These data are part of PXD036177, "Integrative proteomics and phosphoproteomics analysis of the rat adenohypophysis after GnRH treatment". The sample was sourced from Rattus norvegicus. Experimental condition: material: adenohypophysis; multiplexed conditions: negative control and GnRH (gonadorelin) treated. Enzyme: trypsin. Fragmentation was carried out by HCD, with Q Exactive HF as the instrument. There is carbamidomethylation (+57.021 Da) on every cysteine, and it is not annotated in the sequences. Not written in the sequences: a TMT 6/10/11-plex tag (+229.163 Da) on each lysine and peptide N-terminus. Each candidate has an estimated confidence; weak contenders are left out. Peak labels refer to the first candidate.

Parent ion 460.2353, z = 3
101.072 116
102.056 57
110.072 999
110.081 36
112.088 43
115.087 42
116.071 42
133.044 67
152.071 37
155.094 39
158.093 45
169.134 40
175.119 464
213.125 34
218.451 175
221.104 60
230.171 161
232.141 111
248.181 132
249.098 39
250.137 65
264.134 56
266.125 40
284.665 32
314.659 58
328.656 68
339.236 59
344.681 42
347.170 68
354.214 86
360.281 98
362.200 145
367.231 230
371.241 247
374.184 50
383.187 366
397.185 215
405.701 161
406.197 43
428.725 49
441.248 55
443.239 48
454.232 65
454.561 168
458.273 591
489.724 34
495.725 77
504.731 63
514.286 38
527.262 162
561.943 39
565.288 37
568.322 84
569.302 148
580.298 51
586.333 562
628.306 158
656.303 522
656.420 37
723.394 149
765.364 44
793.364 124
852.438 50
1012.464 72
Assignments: {"175.119": "y1", "371.241": "y3", "458.273": "y4", "586.333": "y5", "723.394": "y6", "362.200": "y6++", "852.438": "y7", "1012.464": "y8", "367.231": "b1", "527.262": "b2", "264.134": "b2++", "656.303": "b3", "328.656": "b3++", "793.364": "b4", "397.185": "b4++", "504.731": "b6++", "158.093": "y1-NH3", "354.214": "y3-NH3", "441.248": "y4-NH3", "568.322": "y5-H2O", "569.302": "y5-NH3", "284.665": "y5-H2O++", "495.725": "b6-H2O++", "339.236": "a1", "628.306": "a3", "765.364": "a4", "454.232": "precursor-H2O+++", "454.561": "precursor-NH3+++", "266.125": "int(HQ)", "101.072": "immonium Q", "102.056": "immonium E", "110.072": "immonium H", "112.088": "immonium R-NH3", "133.044": "immonium C(cam)", "230.171": "tag ion"}
Candidate: HCEHQSPVR (99%)
Error: +4.8 ppm | Matched intensity: 75% | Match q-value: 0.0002 | Protein match: Ubiquitin carboxyl-terminal hydrolase 30 (Usp30, D3ZPG5) | Residues: 236-244 | Organism: Rattus norvegicus | Residues whose order the peaks leave open: P7-V8